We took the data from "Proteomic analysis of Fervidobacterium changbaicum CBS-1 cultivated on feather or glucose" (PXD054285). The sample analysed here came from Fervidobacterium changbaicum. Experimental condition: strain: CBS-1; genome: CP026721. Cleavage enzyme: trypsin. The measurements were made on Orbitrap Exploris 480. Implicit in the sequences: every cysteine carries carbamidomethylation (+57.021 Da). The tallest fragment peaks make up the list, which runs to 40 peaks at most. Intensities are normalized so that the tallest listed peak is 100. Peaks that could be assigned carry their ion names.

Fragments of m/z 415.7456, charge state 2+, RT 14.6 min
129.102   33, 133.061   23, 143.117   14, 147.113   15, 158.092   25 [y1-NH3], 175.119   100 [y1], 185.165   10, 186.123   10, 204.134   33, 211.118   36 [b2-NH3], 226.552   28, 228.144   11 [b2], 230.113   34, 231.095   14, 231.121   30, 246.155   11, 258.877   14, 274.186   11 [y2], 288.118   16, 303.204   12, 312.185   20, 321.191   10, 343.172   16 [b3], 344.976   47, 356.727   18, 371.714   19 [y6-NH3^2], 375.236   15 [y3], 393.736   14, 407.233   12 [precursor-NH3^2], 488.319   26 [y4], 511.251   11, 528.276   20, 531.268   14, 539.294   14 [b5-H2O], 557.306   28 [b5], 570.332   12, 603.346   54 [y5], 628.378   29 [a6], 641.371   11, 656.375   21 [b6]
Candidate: ARDITVR (prob. 0.99)
Chemical formula: C34H63N13O11; Share of listed intensity explained: 47%; Cleavages seen: 5 of 6; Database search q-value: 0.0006; Protein match: Iron-only hydrogenase system regulator (CBS1_09575, A0ABX5QU34); Protein positions: 2-8; Organism: Fervidobacterium changbaicum; Order taken from the database: A1-R2